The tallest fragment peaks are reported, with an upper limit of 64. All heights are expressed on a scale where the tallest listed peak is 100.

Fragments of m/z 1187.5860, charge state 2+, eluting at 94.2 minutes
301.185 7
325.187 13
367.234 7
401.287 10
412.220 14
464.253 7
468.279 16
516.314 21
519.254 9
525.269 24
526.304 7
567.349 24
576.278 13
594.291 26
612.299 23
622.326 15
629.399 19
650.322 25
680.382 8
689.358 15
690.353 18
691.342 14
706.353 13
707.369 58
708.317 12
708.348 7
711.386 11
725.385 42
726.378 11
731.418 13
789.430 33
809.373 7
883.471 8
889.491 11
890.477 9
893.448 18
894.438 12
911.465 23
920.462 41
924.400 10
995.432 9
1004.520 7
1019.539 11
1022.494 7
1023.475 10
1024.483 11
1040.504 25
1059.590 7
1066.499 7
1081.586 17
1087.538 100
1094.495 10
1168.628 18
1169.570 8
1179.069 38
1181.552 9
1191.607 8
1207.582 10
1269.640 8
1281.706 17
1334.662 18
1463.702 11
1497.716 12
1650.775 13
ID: EAPLNSIWEGSGNVMC[Carbamidomethyl]LDILR (very high, 99%)
Molecular formula: C102H164N28O33S2 | Precursor mass error: +4.9 ppm | Bond coverage: 12 of 20 | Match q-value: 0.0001
Marked peaks: 325.187 [int. PLN], 401.287 [y3], 412.220 [int. PLNS], 516.314 [y4], 525.269 [b5], 594.291 [b6-18], 612.299 [b6], 629.399 [y5], 707.369 [b7-18], 708.348 [b7-17], 711.386 [int. PLNSIW], 725.385 [b7], 789.430 [y6], 883.471 [a8], 893.448 [b8-18], 894.438 [b8-17], 911.465 [b8], 920.462 [y7], 1019.539 [y8], 1022.494 [b9-18], 1023.475 [b9-17], 1024.483 [b9-17 M+1], 1040.504 [b9], 1087.538 [y19^2], 1179.069 [precursor-17^2], 1334.662 [y12], 1463.702 [y13]
Looks chimeric with: IDSASAYTDAVISPFYDSLLVK, 2+, precursor 1188.11. Ions: 708.317 [b7], 809.373 [b8], 924.400 [b9], 995.432 [b10], 1094.495 [b11], 1168.628 [y10], 1207.582 [b12], 1281.706 [y11]

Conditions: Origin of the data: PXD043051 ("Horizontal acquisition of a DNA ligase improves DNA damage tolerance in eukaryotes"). The sample under study is from Adineta vaga. Conditions of this sample: material: whole animal soluble protein extract. Digestion enzyme: trypsin. Tandem mass spectra were obtained on timsTOF Pro.